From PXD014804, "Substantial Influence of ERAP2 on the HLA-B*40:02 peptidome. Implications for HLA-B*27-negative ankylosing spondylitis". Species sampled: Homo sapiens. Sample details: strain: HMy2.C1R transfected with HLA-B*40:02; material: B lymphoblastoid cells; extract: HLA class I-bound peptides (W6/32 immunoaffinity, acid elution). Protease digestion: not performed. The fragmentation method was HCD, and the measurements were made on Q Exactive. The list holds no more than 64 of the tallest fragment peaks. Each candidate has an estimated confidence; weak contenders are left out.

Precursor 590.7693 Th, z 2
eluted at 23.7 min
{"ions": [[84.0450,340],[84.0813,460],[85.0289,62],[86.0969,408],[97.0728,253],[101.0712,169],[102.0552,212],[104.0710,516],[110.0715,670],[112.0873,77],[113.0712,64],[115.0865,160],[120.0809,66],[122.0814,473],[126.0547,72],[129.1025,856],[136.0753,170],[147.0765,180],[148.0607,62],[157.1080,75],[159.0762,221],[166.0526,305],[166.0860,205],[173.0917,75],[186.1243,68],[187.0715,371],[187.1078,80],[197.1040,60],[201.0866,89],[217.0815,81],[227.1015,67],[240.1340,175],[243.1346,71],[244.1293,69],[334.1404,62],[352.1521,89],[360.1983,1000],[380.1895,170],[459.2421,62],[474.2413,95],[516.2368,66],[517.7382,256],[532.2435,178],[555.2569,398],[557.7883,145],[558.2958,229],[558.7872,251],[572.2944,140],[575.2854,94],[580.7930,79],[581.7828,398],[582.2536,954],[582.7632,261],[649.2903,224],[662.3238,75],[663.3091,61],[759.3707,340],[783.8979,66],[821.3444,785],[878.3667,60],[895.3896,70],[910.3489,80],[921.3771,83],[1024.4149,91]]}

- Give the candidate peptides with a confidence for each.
  REFSEGDGRGA - very high, 99%

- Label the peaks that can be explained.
  84.0450 Imm-E-H2O
102.0552 Imm-E
112.0873 Imm-R-NH3
120.0809 Imm-F
147.0765 y2
360.1983 y4
517.7382 b9(2+)
532.2435 y6
582.2536 prec-NH3(2+)
649.2903 b5
821.3444 b7
878.3667 b8
895.3896 y9
1024.4149 y10

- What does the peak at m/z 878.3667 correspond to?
  m/z 878.3667 is due to b8, that is, the first 8 residues (REFSEGDG), charge 1+.

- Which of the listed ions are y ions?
  y2, y4, y6, y9 and y10.